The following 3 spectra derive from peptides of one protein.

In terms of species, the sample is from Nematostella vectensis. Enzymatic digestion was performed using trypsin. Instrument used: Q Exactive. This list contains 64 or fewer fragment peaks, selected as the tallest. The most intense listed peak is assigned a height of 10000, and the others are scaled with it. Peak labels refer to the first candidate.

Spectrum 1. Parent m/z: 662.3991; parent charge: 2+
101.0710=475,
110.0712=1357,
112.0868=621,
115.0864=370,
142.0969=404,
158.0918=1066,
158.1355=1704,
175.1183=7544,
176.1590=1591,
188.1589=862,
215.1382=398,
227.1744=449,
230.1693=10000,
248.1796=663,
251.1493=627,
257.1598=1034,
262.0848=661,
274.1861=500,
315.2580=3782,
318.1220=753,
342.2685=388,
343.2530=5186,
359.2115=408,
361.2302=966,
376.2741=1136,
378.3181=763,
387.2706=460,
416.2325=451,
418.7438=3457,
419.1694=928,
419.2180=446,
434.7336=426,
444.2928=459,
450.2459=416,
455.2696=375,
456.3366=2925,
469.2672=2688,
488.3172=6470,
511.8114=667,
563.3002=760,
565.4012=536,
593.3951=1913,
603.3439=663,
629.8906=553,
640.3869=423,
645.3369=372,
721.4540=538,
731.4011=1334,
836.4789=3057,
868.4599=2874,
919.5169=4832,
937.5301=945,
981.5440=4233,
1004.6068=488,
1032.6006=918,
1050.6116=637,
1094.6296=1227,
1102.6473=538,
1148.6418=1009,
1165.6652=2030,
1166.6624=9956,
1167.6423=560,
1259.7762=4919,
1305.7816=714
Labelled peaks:
- imm(Q), 101.07
- imm(H), 110.07
- imm(R-NH3), 112.09
- y1-NH3, 158.09
- y1, 175.12
- int. TI, 215.14
- tag ion, 230.17
- int. LH, 251.15
- y2-NH3, 257.16
- y2, 274.19
- a1, 315.26
- b1, 343.25
- b4 2+, 361.23
- y3, 387.27
- b5 2+, 418.74
- y7 2+, 434.73
- b2, 456.34
- b6 2+, 469.27
- y4, 488.32
- a3, 565.40
- b3, 593.40
- y5, 603.34
- b4, 721.45
- y6, 731.40
- b5, 836.48
- y7, 868.46
- b6-H2O, 919.52
- b6, 937.53
- y8, 981.54
- b7-H2O, 1032.60
- b7, 1050.61
ID: (tmt)-ILHQDTIVR (secure, 99%)

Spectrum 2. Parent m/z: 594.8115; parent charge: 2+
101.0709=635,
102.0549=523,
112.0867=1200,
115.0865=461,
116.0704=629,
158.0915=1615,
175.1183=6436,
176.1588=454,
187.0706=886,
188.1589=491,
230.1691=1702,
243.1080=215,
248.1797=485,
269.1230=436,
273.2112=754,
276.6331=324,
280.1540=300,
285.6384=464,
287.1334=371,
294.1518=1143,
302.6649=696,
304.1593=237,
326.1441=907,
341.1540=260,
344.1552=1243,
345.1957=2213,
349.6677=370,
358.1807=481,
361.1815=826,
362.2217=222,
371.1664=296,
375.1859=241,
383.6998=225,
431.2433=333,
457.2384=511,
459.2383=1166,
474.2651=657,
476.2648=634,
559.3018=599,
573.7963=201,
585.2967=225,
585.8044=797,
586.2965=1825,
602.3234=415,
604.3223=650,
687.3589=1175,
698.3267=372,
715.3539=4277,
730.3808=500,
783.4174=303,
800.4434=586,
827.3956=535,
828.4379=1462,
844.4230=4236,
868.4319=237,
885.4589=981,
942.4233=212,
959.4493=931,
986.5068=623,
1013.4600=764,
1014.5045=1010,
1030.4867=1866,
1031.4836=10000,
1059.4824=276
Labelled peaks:
- imm(Q), 101.07
- imm(E), 102.05
- imm(R-NH3), 112.09
- y1-NH3, 158.09
- y1, 175.12
- int. GE, 187.07
- tag ion, 230.17
- int. NQ, 243.11
- y2-NH3, 287.13
- y2, 304.16
- y3-NH3, 344.16
- b1, 345.20
- y3, 361.18
- int. NQQ, 371.17
- a2, 431.24
- y4-NH3, 457.24
- b2, 459.24
- y4, 474.27
- a3, 559.30
- y5-NH3, 585.30
- p-H2O 2+, 585.80
- p-NH3 2+, 586.30
- y5, 602.32
- a4, 687.36
- b4-NH3, 698.33
- b4, 715.35
- y6, 730.38
- a5, 800.44
- y7-NH3, 827.40
- b5, 828.44
- y7, 844.42
- b6-NH3, 868.43
- b6, 885.46
- a7, 986.51
- b7, 1014.50
ID: (tmt)-DNQQIGER (secure, 99%)

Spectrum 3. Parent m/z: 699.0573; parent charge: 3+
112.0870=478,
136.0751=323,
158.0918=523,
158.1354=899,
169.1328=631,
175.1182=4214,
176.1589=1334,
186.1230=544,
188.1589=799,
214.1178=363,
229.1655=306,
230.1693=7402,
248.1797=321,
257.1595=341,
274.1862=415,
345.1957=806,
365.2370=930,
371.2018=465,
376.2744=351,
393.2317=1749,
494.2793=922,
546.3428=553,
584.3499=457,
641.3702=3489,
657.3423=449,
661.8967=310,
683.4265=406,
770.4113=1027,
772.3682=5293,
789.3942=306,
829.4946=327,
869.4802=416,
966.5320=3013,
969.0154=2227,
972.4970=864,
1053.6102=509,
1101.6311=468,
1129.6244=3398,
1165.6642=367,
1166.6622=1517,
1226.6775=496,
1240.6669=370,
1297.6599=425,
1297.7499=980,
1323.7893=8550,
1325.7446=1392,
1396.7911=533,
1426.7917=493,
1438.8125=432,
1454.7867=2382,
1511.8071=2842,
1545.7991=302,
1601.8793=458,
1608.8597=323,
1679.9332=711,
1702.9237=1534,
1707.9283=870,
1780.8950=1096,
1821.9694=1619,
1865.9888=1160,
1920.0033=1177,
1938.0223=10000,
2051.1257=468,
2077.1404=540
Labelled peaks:
- imm(R-NH3), 112.09
- imm(Y), 136.08
- y1-NH3, 158.09
- y1, 175.12
- int. VN-CO, 186.12
- int. VN, 214.12
- tag ion, 230.17
- y2-NH3, 257.16
- y2, 274.19
- a1, 365.24
- y3-NH3, 371.20
- b1, 393.23
- b2, 494.28
- y5, 584.35
- y6, 641.37
- b3, 657.34
- int. K(tmt)PVE, 683.43
- y7, 770.41
- b4, 772.37
- y8, 869.48
- y9, 966.53
- a5, 1101.63
- b5, 1129.62
- b6, 1226.68
- a7, 1297.75
- y10, 1323.79
- b7, 1325.74
- a8, 1426.79
- y11, 1438.81
- b8, 1454.79
- b9, 1511.81
- y12, 1601.88
- b10, 1608.86
- a11, 1679.93
- y13, 1702.92
- b11, 1707.93
- b12, 1821.97
ID: (tmt)-YTYDK(tmt)PVEGPVNVR (secure, 99%)

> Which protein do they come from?
Complement component C3 (NvC3-1, B9X080).